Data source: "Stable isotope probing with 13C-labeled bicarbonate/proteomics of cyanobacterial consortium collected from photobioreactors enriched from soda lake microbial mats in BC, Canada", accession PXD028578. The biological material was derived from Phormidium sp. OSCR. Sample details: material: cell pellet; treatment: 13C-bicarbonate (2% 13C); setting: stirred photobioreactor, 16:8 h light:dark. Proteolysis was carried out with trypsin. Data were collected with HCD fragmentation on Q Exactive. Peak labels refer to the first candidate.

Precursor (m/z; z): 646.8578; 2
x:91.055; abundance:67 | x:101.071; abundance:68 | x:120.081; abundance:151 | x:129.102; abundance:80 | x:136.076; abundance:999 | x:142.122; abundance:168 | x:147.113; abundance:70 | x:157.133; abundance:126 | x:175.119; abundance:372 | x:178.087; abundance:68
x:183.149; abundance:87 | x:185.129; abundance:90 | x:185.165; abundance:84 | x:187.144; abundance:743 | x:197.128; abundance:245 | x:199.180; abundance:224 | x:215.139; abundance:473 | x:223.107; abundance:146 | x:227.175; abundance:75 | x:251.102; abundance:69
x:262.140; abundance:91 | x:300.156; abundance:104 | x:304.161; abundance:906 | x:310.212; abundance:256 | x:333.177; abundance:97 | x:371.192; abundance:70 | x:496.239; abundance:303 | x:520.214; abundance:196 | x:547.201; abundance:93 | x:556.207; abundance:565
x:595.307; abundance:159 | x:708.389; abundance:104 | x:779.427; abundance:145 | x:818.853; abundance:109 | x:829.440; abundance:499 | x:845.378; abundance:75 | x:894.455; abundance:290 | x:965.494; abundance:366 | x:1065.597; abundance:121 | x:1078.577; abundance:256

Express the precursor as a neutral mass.
In daltons, 1291.701, from (m/z − 1.00728) × 2.

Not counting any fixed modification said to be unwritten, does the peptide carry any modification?
No, none.

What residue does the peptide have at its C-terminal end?
Lysine, symbol K.

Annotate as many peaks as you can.
136.08 = imm Y, 187.14 = a2, 215.14 = b2, 965.49 = y9, 496.24 = y4, 894.46 = y8, 310.21 = b3-H2O, 1078.58 = y10, 197.13 = b2-H2O, 595.31 = y5, 779.43 = y7, 157.13 = int(LA-CO), 300.16 = int(LAD), 708.39 = y6, 333.18 = y3, 262.14 = y2, 185.13 = int(LA), 129.10 = y1-H2O, 147.11 = y1, 371.19 = int(LADA)

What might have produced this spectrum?
1. LTLADALVYADK - 99%

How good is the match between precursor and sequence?
Calculated m/z: 646.8585; error: -1.0 ppm.